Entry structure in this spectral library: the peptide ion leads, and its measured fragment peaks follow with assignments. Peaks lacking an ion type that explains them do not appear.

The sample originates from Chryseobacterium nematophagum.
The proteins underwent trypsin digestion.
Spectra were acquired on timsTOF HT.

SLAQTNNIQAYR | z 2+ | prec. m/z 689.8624
[272.159, 6] = b3
[338.181, 9] = y2
[400.219, 9] = b4
[409.222, 25] = y3
[501.266, 6] = b5
[537.280, 47] = y4
[554.280, 6] = y9^2
[580.795, 19] = y10-H2O^2
[650.361, 21] = y5
[681.344, 7] = parent-NH3^2
[711.334, 7] = b7-H2O
[729.348, 5] = b7
[764.405, 30] = y6
[842.439, 6] = b8
[878.445, 55] = y7
[962.472, 10] = y8-NH3
[979.497, 100] = y8
[1089.544, 21] = y9-H2O
[1090.529, 8] = y9-NH3
[1107.556, 25] = y9
[1160.582, 38] = y10-H2O
[1161.559, 10] = y10-NH3
[1178.592, 37] = y10
Reliability: 99%